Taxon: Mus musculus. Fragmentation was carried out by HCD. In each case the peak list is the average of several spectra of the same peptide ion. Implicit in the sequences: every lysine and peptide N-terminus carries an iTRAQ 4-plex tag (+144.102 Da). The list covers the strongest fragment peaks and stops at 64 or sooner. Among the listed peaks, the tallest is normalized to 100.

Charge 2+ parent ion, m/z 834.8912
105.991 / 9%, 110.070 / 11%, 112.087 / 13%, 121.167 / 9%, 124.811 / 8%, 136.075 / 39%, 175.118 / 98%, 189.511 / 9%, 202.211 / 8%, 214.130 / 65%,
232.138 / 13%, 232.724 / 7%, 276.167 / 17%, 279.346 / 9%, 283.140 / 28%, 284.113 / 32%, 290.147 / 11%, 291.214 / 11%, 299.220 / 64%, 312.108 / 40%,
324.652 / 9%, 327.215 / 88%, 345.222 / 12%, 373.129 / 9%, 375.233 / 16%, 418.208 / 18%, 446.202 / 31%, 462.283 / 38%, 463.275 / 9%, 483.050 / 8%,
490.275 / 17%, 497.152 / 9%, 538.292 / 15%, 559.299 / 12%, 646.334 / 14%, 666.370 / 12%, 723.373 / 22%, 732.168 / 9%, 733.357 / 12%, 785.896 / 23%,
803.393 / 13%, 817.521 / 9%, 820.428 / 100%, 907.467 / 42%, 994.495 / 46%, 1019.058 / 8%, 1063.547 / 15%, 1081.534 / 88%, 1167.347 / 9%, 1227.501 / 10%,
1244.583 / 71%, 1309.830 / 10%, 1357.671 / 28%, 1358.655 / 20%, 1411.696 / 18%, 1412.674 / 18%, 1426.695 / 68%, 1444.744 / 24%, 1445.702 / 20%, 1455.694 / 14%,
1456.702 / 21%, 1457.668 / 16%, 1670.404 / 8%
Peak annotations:
ion	m/z
imm R-NH3	112.087
imm Y	136.075
y1	175.118
y2	276.167
internal-PGGA	283.140
a1	284.113
b1	312.108
b2-H3PO4	327.215
y3	375.233
internal-PGGAY	446.202
b3-H3PO4	490.275
y4	538.292
y6	666.370
y7	723.373
parent-H3PO4++	785.896
y8-NH3	803.393
y8	820.428
y9	907.467
y10	994.495
y11	1081.534
y12	1244.583
y13	1357.671
y13 isotope	1358.655
Top candidate: S[+79.9663]LYSSSPGGAYVTR [very strong]
PTMs: phosphorylation on S1 | Elemental formula: C67[13C]3H110N18[15N]O26P | Calculated mass: 1667.7678 Da | Organism: Mus musculus | Stretches of unproven order: G9-A10